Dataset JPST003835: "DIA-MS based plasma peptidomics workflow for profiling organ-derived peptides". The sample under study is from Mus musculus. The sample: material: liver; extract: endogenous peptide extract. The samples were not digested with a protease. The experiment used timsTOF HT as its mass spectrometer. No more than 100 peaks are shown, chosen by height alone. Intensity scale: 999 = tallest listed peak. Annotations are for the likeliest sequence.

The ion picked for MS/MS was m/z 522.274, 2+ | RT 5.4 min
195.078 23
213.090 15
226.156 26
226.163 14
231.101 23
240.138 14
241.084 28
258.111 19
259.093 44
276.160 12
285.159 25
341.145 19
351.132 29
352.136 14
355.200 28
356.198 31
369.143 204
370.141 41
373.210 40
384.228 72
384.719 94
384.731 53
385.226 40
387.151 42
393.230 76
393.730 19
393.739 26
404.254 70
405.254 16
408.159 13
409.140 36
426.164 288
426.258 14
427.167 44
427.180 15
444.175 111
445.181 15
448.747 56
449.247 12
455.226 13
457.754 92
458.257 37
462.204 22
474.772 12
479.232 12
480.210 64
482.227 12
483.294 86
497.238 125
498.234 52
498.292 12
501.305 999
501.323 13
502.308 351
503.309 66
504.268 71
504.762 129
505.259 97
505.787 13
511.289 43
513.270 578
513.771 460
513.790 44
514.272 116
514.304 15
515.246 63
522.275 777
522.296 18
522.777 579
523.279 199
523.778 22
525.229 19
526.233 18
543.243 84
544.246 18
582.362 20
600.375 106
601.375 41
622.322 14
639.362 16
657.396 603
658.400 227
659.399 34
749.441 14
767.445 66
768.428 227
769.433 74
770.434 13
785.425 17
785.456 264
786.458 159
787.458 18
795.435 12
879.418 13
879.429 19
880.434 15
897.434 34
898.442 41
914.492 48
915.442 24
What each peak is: 276.160 y2 | 404.254 y3 | 501.305 y4 | 600.375 y5 | 657.396 y6 | 785.456 y7 | 393.230 y7^2+ | 914.492 y8 | 457.754 y8^2+ | 259.093 b2 | 387.151 b3 | 444.175 b4 | 543.243 b5 | 897.434 b8 | 483.294 y4-H2O | 582.362 y5-H2O | 767.445 y7-H2O | 768.428 y7-NH3 | 384.228 y7-H2O^2+ | 384.719 y7-NH3^2+ | 448.747 y8-H2O^2+ | 241.084 b2-H2O | 369.143 b3-H2O | 426.164 b4-H2O | 525.229 b5-H2O | 879.418 b8-H2O | 231.101 a2 | 515.246 a5 | 513.270 p-H2O^2+ | 522.275 p^2+ | 226.156 internal PK | 258.111 internal EQ | 285.159 internal QGV | 355.200 internal PKE | 384.731 y7-H2O^2+ iso1 | 393.730 y7^2+ iso1 | 405.254 y3 iso1 | 427.167 b4-H2O iso1 | 445.181 b4 iso1 | 449.247 y8-H2O^2+ iso1 | 458.257 y8^2+ iso1 | 502.308 y4 iso1 | 503.309 y4 iso2 | 513.771 p-H2O^2+ iso1 | 514.272 p-H2O^2+ iso2 | 522.777 p^2+ iso1 | 523.279 p^2+ iso2 | 523.778 p^2+ iso3 | 544.246 b5 iso1 | 601.375 y5 iso1 | 658.400 y6 iso1 | 659.399 y6 iso2 | 769.433 y7-NH3 iso1 | 770.434 y7-NH3 iso2 | 786.458 y7 iso1 | 787.458 y7 iso2
Candidates: {"EEQGVPKEK": "almost certain, 99%"}
Modifications: none | Chemical formula: C44H74N12O17 | Calculated mass: 1042.5295 Da | Matched intensity: 85% | Bond coverage: 8 of 8 | Species: Mus musculus | Neutral mass: 1042.533 Da